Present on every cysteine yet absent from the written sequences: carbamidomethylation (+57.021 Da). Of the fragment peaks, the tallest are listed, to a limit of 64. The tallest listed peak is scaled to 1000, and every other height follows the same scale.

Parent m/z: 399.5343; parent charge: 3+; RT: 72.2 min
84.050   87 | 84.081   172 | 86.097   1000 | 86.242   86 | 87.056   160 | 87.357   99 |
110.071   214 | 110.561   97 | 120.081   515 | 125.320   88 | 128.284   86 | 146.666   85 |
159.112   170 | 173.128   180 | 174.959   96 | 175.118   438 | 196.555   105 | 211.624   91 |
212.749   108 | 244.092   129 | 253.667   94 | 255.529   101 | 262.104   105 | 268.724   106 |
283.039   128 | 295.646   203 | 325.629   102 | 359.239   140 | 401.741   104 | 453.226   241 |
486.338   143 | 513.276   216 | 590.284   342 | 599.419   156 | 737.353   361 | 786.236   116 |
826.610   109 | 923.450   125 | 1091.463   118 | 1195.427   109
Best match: VSSSVFHMFR (99%)
Elemental formula: C54H81N15O14S
Theoretical neutral mass: 1195.5808 Da
Mass error: +0.2 ppm
Share of listed intensity explained: 40%
Protein match: Transmembrane p24 trafficking protein 6 (TMED6, A0A671U725)
Neutral mass: 1195.581 Da
Annotated peaks:
84.050   87 ? | 84.081   172 ? | 86.097   1000 ? | 86.242   86 ? | 87.056   160 ? | 87.357   99 ? |
110.071   214 Imm-H | 110.561   97 ? | 120.081   515 Imm-F | 125.320   88 ? | 128.284   86 ? | 146.666   85 ? |
159.112   170 a2 | 173.128   180 ? | 174.959   96 ? | 175.118   438 y1 | 196.555   105 ? | 211.624   91 ? |
212.749   108 ? | 244.092   129 internal SSS-18 | 253.667   94 ? | 255.529   101 ? | 262.104   105 internal SSS | 268.724   106 ? |
283.039   128 ? | 295.646   203 y4(2+) | 325.629   102 ? | 359.239   140 ? | 401.741   104 ? | 453.226   241 y3 |
486.338   143 ? | 513.276   216 ? | 590.284   342 y4 | 599.419   156 ? | 737.353   361 y5 | 786.236   116 ? |
826.610   109 ? | 923.450   125 y7 | 1091.463   118 ? | 1195.427   109 ?

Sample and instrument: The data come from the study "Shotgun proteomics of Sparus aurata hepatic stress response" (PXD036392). Species of origin: Sparus aurata. Digestion: trypsin. These spectra were measured on Q Exactive.